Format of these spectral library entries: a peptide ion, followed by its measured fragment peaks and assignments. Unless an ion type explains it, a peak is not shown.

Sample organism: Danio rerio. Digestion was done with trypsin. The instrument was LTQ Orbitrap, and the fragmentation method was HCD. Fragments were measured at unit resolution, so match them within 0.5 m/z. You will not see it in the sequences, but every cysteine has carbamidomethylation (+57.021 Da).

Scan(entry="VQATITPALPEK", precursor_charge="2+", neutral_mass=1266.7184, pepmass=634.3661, mass=[129.1,130.0,147.1,200.3,211.2,228.1,299.3,373.2,382.2,486.3,597.3,625.5,654.4,655.4,737.5,755.4,756.4,851.5,868.5,895.4,969.5,970.5,1040.6,1041.6,1151.6,1152.5], ab=[18,18,20,14,21,80,20,63,10,16,8,15,51,14,7,35,21,21,27,7,37,17,100,42,9,4], ion=["y1-18","y1-17","y1","a2","b2-17","b2","b3","y3","b4-18","y4","b6-17","precursor-18(2+)","y6","y6 isotope","y7-18","y7","y7 isotope","y8-17","y8","b9","y9","y9 isotope","y10","y10 isotope","y11-17","y11-17 isotope"])
Reliability: 99%

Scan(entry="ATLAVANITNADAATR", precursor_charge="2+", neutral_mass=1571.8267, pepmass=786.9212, mass=[175.2,268.1,286.2,339.2,357.2,400.2,418.3,438.3,456.2,509.3,527.3,533.2,718.3,719.2,819.3,820.4,932.5,933.5,1046.5,1047.5,1099.5,1100.6,1117.5,1118.6,1199.6,1216.6,1217.7,1270.7,1287.6,1288.6], ab=[7,33,20,8,51,9,31,19,20,8,16,10,27,9,75,18,25,10,71,32,5,10,100,41,5,38,28,5,15,9], ion=["y1","b3-18","b3","b4-18","b4","y4-18","y4","b5-18","b5","b6-18","b6","y5","y7","y7 isotope","y8","y8 isotope","y9","y9 isotope","y10","y10 isotope","y11-18","y11-17","y11","y11 isotope","y12-17","y12","y12 isotope","y13-17","y13","y13 isotope"])
Reliability: 99%